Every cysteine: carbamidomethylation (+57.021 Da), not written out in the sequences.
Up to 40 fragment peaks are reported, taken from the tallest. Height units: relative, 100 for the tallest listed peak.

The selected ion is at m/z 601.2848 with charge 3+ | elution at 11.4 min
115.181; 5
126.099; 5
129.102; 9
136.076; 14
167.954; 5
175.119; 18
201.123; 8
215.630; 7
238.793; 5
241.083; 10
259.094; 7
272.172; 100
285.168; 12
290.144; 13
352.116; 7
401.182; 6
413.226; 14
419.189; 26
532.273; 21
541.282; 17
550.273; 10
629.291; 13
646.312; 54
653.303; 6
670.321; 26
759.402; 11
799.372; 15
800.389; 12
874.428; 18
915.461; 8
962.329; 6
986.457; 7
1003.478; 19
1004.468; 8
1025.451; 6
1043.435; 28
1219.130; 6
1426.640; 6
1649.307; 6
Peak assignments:
175.119	y1
290.144	y2
419.189	y3
532.273	y4
646.312	y5
759.402	y6
874.428	y7
1003.478	y8
285.168	b2
413.226	b3
541.282	b4
670.321	b5
799.372	b6
1043.435	b8
401.182	y3-H2O
629.291	y5-NH3
986.457	y8-NH3
653.303	b5-NH3
241.083	internal EE-H2O
259.094	internal EE
Candidate sequences: {"RQQQEEEDLNLEDR": "high"}
Modifications: none | Monoisotopic mass: 1800.8238 Da | Precursor mass error: +4.8 ppm | Backbone bonds with an ion: 12 of 13 | From protein: G patch domain-containing protein 4 (GPATCH4, Q5T3I0) | Taxon: Homo sapiens

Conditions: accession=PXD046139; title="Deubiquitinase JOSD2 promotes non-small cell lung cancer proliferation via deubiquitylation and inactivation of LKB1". The material is from Homo sapiens. Sample details: material: cell lysate affinity pull-down. The proteins were cleaved with trypsin. Instrument: Q Exactive Plus, HCD.